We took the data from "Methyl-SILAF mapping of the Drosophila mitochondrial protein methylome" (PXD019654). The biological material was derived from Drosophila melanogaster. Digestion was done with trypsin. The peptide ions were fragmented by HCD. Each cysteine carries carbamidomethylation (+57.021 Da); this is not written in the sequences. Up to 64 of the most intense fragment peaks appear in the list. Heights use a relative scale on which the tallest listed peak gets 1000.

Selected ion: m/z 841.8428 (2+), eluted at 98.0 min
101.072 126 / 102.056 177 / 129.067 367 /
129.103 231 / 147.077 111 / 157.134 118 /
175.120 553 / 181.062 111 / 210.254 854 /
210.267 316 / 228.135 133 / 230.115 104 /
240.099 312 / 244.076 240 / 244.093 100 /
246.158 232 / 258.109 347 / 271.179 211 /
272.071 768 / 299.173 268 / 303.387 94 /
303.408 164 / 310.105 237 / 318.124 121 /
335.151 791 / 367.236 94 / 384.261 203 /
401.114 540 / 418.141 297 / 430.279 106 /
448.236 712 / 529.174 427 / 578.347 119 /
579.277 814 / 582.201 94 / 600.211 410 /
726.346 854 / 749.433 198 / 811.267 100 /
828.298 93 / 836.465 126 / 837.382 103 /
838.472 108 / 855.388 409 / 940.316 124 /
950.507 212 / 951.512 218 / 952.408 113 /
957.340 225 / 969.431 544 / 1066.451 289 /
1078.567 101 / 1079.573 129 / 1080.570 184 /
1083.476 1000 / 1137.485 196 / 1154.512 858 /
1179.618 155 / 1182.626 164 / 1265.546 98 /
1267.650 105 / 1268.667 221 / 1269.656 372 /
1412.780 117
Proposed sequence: (-17.03)-QCEQANNEFMLCR (99%)
Modifications: cyclisation to pyroglutamate on the N-terminus
Theoretical neutral mass: 1681.6647 Da
Mass error: +3.8 ppm
Bond coverage: 11 of 12
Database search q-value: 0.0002
Assigned peaks: y8 (1083.476); y9 (1154.512); y5 (726.346); y4 (579.277); y2 (335.151); b2 (272.071); y3 (448.236); y1 (175.120); y7 (969.431); b3 (401.114); b4 (529.174); b5 (600.211); y6 (855.388); int. EQ (258.109); int. EQ-H2O (240.099); int. CEQ (418.141); y8-NH3 (1066.451); a2 (244.076); b8 (957.340); y9-NH3 (1137.485); E immonium (102.056); Q immonium (101.072); b8-NH3 (940.316); y2-NH3 (318.124); y7-NH3 (952.408); int. EQ-CO (230.115); y6-H2O (837.382); b7-NH3 (811.267); int. NE (244.093); y10-NH3 (1265.546); b5-H2O (582.201); b7 (828.298)